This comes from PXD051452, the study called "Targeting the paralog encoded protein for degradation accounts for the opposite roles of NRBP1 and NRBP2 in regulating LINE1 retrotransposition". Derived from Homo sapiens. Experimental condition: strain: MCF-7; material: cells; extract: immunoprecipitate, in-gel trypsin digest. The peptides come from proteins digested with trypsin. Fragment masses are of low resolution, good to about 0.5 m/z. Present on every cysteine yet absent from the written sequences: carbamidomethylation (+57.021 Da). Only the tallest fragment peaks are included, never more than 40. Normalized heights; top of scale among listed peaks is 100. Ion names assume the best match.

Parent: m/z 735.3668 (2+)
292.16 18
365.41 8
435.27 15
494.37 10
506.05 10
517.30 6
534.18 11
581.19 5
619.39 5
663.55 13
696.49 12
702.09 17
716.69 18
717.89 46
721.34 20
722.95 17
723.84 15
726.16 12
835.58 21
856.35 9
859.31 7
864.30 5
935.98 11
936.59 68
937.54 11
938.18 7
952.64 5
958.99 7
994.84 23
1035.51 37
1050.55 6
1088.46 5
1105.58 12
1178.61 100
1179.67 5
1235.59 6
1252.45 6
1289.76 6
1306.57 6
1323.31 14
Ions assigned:
292.16: b2
365.41: y3
435.27: b3
494.37: y4
517.30: b4-NH3
534.18: b4
721.34: y6
726.16: p-H2O++
835.58: y7
936.59: y8
937.54: y8 13C
1035.51: y9
1088.46: b9-NH3
1105.58: b9
1178.61: y10
1179.67: y10 13C
1235.59: b10-NH3
1252.45: b10
1289.76: y11-NH3
First choice: YQE(me)VTNNLEFAK
Estimated confidence: highly likely, 90%
PTMs: methylation on E3; Molecular formula: C66H100N16O22; Precursor mass error: -0.5 ppm; Cleavages seen: 8 of 11; From protein: Caprin-1 (CAPRIN1, Q14444); Protein positions: 99-110; Measured neutral mass: 1468.719 Da; Residues whose order the peaks leave open: Y1-Q2, N7-L8, A11-K12